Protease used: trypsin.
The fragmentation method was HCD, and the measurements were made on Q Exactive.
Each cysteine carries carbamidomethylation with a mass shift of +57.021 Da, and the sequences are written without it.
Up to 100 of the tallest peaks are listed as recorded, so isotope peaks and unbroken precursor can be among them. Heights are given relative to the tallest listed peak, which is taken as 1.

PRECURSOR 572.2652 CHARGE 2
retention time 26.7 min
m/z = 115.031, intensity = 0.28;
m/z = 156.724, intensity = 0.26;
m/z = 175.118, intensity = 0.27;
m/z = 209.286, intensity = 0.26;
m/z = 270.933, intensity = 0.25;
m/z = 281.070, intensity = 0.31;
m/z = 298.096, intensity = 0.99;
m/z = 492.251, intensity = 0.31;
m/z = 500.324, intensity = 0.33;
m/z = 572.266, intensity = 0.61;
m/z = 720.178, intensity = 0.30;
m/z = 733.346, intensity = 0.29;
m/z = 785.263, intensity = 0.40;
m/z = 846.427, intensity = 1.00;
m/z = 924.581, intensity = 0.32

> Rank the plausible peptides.
CHIQTEAER
Confidence: high
Close rivals: none close

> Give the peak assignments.
846.43 [y7], 298.10 [b2], 572.27 [precursor²⁺], 492.25 [y8²⁺], 733.35 [y6], 175.12 [y1]

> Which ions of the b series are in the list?
b2.

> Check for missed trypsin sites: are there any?
Missed cleavages: none.